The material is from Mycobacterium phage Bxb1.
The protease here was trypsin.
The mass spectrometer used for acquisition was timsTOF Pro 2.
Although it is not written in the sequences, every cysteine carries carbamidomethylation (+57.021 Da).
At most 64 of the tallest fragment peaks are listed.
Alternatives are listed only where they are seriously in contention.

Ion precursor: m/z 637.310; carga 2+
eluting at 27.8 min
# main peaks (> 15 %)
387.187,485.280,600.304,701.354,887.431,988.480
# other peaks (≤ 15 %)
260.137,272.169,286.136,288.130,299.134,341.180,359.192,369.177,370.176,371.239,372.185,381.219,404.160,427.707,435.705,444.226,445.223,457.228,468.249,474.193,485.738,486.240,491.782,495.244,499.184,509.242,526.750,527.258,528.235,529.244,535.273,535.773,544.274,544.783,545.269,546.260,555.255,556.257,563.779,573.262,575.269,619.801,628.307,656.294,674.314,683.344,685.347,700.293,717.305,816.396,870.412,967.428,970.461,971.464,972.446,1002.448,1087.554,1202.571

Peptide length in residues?
Peptide length = 11 residues.

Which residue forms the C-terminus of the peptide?
Arginine, written R.

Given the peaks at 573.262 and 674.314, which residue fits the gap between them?
The step is 101.052; threonine (T) has residue mass 101.048 and matches it.

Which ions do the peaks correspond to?
y2 +PR	272.169
y3 +V	371.239
y4 +N	485.280
y5 +D	600.304
y6 +T	701.354
y7 +W	887.431
y7++	444.226
y8 +T	988.480
y9 +V	1087.554
y9++	544.274
y10 +D	1202.571
b3 +ADV	286.136
b4 +T	387.187
b5 +W	573.262
b6 +T	674.314
b9 +DNV	1002.448
y4-NH3	468.249
y6-H2O	683.344
y7-NH3	870.412
y7-NH3++	435.705
y8-H2O	970.461
y8-NH3	971.464
y8-H2O++	485.738
y8-NH3++	486.240
y9-H2O++	535.273
y9-NH3++	535.773
b4-H2O	369.177
b5-H2O	555.255
b6-H2O	656.294
a4	359.192
a5	545.269
precursor-H2O++	628.307
internal-TW-CO	260.137
internal-TW	288.130

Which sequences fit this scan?
ADVTWTDNVPR
Chance of being right: 99%
Runners-up: none in contention

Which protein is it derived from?
Minor tail protein (29, Q9B092), residues 386 to 396.

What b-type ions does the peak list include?
b3, b4, b5, b6 and b9.